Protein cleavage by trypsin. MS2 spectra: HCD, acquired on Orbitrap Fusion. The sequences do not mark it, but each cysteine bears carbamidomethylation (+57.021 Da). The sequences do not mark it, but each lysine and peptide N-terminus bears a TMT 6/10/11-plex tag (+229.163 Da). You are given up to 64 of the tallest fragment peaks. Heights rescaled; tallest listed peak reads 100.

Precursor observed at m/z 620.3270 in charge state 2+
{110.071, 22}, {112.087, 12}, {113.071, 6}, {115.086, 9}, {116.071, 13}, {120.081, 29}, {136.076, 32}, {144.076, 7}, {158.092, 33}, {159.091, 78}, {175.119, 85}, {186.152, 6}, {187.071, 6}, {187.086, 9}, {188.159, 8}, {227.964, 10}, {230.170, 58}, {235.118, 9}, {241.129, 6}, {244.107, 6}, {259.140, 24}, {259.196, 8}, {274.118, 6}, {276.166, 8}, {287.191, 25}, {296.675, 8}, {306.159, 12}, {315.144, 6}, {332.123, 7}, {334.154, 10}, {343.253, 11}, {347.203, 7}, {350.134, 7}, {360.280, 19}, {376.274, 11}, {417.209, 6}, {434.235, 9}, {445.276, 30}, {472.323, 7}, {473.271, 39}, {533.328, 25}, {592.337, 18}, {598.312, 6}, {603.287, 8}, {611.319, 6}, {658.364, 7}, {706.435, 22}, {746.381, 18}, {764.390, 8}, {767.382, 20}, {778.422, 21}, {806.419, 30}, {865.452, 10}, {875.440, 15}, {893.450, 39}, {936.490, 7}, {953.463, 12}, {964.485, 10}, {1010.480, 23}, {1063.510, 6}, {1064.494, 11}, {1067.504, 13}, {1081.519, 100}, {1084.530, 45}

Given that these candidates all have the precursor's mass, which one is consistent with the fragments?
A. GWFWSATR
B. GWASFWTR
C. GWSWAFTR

Final answer: A, GWFWSATR.

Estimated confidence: 99%
Labelled peaks: {"175.119": "y1", "159.091": "W immonium", "230.170": "whole tag", "473.271": "b2", "893.450": "b5", "158.092": "y1-NH3", "806.419": "b4", "445.276": "a2", "120.081": "F immonium", "287.191": "b1", "259.140": "y2-NH3", "778.422": "a4", "767.382": "y6", "592.337": "a3", "875.440": "b5-H2O", "306.159": "int(WF-CO)", "112.087": "R-NH3 immonium", "953.463": "y7", "865.452": "a5", "964.485": "b6", "334.154": "int(WF)", "434.235": "y4", "276.166": "y2", "259.196": "a1", "603.287": "y5-NH3", "936.490": "a6", "347.203": "y3", "611.319": "precursor-H2O++", "274.118": "int(WS)", "417.209": "y4-NH3"}